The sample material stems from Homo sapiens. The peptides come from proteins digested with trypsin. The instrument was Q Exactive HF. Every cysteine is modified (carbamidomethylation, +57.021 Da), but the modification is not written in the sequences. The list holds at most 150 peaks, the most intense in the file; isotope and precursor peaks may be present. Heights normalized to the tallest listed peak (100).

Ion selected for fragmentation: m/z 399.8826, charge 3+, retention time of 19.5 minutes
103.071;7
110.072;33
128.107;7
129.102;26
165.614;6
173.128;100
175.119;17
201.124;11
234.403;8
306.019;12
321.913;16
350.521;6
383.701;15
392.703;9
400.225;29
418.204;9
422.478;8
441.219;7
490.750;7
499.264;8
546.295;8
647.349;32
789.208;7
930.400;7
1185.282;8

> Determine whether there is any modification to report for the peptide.
Modifications to report: none.

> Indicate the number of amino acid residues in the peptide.
10 amino acid residues.

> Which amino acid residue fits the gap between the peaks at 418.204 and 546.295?
Gap: 128.091 | Match: lysine (K) | Residue mass: 128.095

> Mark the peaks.
110.072: immonium H, 173.128: a2, 175.119: y1, 201.124: b2, 383.701: y6-H2O++, 392.703: y6++, 418.204: y3, 441.219: y7-NH3++, 490.750: y8-NH3++, 499.264: y8++, 546.295: y4, 647.349: y5

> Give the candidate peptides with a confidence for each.
SIVNHTKQDR (0.99)

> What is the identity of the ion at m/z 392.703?
What appears at m/z 392.703 is y6++, namely the last 6 residues (HTKQDR), charge 2+.

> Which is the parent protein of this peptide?
Guanine nucleotide exchange factor VAV2 (VAV2, P52735), residues 416 to 425.

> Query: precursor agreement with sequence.
Taking 399.8827 as the calculated m/z, the error equals -0.2 ppm.